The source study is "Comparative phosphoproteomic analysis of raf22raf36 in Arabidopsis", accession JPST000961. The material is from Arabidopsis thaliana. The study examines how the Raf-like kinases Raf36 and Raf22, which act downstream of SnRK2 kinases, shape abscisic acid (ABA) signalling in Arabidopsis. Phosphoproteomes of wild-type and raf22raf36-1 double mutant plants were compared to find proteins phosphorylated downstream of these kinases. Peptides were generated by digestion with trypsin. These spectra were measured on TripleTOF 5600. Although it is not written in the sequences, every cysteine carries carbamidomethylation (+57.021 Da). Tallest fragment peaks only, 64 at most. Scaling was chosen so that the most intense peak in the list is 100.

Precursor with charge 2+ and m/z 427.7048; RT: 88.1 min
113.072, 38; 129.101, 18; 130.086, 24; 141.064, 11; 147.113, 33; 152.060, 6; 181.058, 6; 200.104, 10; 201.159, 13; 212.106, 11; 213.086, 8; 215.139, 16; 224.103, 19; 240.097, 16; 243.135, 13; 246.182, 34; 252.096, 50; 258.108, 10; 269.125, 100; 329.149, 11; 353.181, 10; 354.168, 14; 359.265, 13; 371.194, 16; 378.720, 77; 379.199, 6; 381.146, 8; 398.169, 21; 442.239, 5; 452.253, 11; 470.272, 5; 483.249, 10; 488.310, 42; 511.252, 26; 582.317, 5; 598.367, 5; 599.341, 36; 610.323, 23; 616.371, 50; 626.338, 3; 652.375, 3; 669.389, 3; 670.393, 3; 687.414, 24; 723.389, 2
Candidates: {"S(+79.97)AQELVK": "very strong"}
Modified residues: phosphorylation on S1 | Formula: C33H60N9O15P | Precursor mass error: +0.5 ppm | Explained intensity: 73% | Bonds covered: 6 of 6 | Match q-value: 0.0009 | Measured neutral mass: 853.395 Da | Order not fixed by the main ion series: none
Matched peaks:
113.072, 38 ?; 129.101, 18 y1-H2O; 130.086, 24 y1-NH3; 141.064, 11 b2-H3PO4; 147.113, 33 y1; 152.060, 6 ?; 181.058, 6 ?; 200.104, 10 int(AQ); 201.159, 13 ?; 212.106, 11 ?; 213.086, 8 ?; 215.139, 16 int(EL-CO); 224.103, 19 ?; 240.097, 16 int(QE-H2O); 243.135, 13 int(EL); 246.182, 34 y2; 252.096, 50 ?; 258.108, 10 int(QE); 269.125, 100 b3-H3PO4; 329.149, 11 int(AQE); 353.181, 10 int(QEL-H2O); 354.168, 14 ?; 359.265, 13 y3; 371.194, 16 int(QEL); 378.720, 77 parent-H3PO4 2+; 379.199, 6 ?; 381.146, 8 ?; 398.169, 21 b4-H3PO4; 442.239, 5 ?; 452.253, 11 ?; 470.272, 5 ?; 483.249, 10 ?; 488.310, 42 y4; 511.252, 26 b5-H3PO4; 582.317, 5 ?; 598.367, 5 ?; 599.341, 36 y5-NH3; 610.323, 23 b6-H3PO4; 616.371, 50 y5; 626.338, 3 ?; 652.375, 3 ?; 669.389, 3 y6-H2O; 670.393, 3 ?; 687.414, 24 y6; 723.389, 2 ?